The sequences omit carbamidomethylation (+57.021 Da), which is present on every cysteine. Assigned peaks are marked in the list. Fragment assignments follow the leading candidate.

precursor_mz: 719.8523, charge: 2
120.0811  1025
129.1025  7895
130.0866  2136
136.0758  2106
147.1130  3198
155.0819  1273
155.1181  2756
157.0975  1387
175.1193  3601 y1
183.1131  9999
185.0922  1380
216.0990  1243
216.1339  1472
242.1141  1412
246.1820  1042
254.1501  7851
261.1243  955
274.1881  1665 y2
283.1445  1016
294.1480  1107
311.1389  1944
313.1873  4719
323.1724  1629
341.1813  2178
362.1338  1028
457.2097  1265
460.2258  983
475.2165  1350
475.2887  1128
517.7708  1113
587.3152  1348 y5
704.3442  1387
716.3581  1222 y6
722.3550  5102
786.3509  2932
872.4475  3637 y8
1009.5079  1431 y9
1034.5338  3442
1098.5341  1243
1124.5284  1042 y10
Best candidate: NSLDHGVESPEVR (confidence 90%)
Error: +3.6 ppm | Bond coverage: 7 of 12 | Residues the ladder does not order: N1-L3, G6-V7, S9-E11

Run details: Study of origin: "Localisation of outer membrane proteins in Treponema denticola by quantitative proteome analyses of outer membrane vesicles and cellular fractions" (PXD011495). The sample under study is from Treponema denticola ATCC 35405. Experimental condition: strain: ATCC 35405. Protein digestion was performed with trypsin. Run on Q Exactive, fragmented with HCD.